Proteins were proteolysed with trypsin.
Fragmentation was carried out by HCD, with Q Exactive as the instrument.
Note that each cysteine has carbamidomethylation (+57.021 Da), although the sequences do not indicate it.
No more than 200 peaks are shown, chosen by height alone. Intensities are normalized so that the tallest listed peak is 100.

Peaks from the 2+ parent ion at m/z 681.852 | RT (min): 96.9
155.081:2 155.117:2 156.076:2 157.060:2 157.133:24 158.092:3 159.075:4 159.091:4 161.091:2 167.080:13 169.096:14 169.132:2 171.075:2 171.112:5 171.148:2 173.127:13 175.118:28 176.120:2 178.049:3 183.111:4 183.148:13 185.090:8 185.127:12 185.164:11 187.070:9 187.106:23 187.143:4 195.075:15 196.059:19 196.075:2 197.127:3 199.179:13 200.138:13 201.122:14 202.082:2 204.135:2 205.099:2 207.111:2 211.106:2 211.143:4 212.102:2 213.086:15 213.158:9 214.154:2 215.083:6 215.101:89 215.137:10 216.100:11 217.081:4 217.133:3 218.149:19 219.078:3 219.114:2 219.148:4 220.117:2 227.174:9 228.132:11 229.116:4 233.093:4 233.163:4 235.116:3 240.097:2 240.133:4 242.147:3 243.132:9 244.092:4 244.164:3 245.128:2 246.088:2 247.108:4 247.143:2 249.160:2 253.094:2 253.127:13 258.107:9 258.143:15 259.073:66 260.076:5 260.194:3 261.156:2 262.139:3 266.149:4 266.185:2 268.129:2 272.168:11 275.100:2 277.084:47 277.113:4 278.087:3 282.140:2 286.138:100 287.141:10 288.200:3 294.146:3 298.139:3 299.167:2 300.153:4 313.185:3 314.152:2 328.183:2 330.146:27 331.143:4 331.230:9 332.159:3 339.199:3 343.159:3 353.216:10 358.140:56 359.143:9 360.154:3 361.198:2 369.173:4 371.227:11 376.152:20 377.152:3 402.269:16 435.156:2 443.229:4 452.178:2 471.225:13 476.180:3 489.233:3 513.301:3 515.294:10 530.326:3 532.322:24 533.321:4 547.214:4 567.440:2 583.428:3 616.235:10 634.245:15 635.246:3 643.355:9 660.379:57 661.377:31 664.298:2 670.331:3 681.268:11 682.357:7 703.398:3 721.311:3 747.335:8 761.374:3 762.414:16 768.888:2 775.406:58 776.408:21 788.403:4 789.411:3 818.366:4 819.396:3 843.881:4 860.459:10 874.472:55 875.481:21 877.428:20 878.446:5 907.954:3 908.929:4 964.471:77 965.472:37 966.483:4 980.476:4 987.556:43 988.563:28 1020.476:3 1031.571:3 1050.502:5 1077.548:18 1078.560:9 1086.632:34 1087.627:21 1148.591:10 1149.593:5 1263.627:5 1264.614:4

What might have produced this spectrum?
VDALSDTMQAIAK, probability 99%

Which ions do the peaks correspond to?
187.11 is a2, 200.14 is y2-H2O, 201.12 is y2-NH3, 215.10 is b2, 218.15 is y2, 258.14 is a3, 268.13 is b3-H2O, 286.14 is b3, 287.14 is b3+i, 300.15 is int. DAL, 313.19 is int. QAI, 331.14 is int. MQA, 331.23 is y3, 402.27 is y4, 476.18 is int. DTMQ, 513.30 is y5-NH3, 530.33 is y5, 762.41 is y7, 964.47 is y9, 965.47 is y9+i, 966.48 is y9+2i, 1077.55 is y10, 1078.56 is y10+i, 1148.59 is y11, 1149.59 is y11+i, 1263.63 is y12

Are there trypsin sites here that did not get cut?
Missed sites: 0.

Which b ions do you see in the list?
b2 and b3.

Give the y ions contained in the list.
y2, y3, y4, y5, y7, y9, y10, y11 and y12.